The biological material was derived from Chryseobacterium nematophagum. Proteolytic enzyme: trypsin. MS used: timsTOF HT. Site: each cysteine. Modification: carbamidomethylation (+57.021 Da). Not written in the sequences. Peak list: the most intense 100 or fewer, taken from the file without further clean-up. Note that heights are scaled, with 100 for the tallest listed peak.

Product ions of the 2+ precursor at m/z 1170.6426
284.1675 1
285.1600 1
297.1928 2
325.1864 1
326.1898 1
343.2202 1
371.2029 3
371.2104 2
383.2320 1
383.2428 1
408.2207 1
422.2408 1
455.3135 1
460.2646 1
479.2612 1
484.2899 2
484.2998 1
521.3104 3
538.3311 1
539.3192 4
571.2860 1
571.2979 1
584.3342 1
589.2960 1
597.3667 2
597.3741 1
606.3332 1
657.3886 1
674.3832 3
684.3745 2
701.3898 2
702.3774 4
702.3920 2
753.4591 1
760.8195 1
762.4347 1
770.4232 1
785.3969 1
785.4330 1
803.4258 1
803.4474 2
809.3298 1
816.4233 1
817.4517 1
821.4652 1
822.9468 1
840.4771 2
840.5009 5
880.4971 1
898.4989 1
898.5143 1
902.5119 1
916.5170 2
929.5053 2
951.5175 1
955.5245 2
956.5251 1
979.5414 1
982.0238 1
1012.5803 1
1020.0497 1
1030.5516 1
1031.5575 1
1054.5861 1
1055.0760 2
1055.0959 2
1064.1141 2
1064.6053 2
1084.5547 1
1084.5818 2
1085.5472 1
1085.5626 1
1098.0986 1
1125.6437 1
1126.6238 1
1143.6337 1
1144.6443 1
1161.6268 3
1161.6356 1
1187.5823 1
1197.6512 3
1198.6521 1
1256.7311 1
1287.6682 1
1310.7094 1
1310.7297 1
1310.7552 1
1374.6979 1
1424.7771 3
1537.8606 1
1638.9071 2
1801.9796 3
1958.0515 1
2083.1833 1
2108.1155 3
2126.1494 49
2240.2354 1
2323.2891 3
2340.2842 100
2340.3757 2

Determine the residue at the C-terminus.
Lysine (K).

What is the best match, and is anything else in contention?
1. TLPAGVYTLNLLEDSGVIISHK, 0.99

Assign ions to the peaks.
y2 284.1675
y3 371.2029
y4 484.2899
y5 597.3741
y7 753.4591
y8 840.5009
y9 955.5245
y10 1084.5547
y11 1197.6512
y12 1310.7094
y13 1424.7771
y14 1537.8606
y15 1638.9071
y16 1801.9796
y18 1958.0515
y18 2+ 979.5414
y20 2126.1494
b4 383.2320
b6 539.3192
b7 702.3774
b8 803.4258
b9 916.5170
b10 1030.5516
b11 1143.6337
b12 1256.7311
y20-H2O 2108.1155
y20-H2O 2+ 1054.5861
b5-H2O 422.2408
b6-H2O 521.3104
b7-H2O 684.3745
b8-H2O 785.4330
b9-H2O 898.4989
b11-H2O 1125.6437
b11-NH3 1126.6238
a7 674.3832
parent-H2O 2+ 1161.6268
parent 2340.2842
int. PAGV 325.1864
int. PAGVYT 589.2960
y9 isotope 956.5251
b10 isotope 1031.5575
y20-H2O 2+ isotope 1055.0959
y10 isotope 1085.5626
b11 isotope 1144.6443
y11 isotope 1198.6521

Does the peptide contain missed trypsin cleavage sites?
Zero.